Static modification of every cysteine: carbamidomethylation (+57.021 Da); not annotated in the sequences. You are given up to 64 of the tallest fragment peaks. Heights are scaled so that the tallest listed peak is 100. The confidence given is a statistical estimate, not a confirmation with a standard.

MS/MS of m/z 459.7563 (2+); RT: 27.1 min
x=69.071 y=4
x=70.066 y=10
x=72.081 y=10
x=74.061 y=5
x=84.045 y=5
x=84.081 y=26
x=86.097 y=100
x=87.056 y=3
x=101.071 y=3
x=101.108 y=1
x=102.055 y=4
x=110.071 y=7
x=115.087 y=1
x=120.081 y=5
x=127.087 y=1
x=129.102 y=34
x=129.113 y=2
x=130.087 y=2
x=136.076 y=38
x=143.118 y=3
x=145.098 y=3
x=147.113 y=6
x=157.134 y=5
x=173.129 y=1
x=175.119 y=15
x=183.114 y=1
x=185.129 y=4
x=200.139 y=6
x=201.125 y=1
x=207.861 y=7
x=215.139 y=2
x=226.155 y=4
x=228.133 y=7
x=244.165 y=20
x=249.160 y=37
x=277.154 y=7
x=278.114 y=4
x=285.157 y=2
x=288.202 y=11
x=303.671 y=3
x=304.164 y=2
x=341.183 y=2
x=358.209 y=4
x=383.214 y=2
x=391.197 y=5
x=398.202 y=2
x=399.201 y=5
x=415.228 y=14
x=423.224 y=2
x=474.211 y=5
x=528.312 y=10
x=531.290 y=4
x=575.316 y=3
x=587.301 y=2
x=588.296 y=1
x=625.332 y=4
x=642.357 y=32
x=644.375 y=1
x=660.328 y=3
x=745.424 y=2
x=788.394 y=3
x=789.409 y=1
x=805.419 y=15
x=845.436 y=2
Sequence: IYNIGNPK
Confidence in the match: 99%
Also possible: -
Chemical formula: C42H67N11O12
Mass error: +1.1 ppm
Explained intensity: 75%
Bond coverage: 7 of 7
Measured neutral mass: 917.498 Da
Interpreted peaks:
- imm. P, 70.066
- imm. K-NH3, 84.081
- imm. L/I, 86.097
- imm. N, 87.056
- imm. K, 101.108
- y1-H2O, 129.102
- y1-NH3, 130.087
- imm. Y, 136.076
- y1, 147.113
- internal NI-CO, 200.139
- y2-H2O, 226.155
- internal NI, 228.133
- y2, 244.165
- a2, 249.160
- b2, 277.154
- internal YN, 278.114
- internal NIG, 285.157
- y3-NH3, 341.183
- y3, 358.209
- b3, 391.197
- y4-NH3, 398.202
- internal NIGN, 399.201
- y4, 415.228
- y5, 528.312
- y6-NH3, 625.332
- y6, 642.357
- y7-NH3, 788.394
- y7, 805.419

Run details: Sample organism: Burkholderia sp. H5.7(2011). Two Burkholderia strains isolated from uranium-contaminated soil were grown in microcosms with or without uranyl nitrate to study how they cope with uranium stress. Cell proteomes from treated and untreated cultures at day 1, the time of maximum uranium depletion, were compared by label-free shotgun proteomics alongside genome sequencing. The sample: strain: SRS-46; genome: SAMN08567954; material: cells; treatment: uranyl nitrate; dose: 1000 µM uranium; time: 1 day; medium: 4 M medium with 0.04% yeast extract. Enzyme used for proteolysis: trypsin. Note that the instrument was Q Exactive.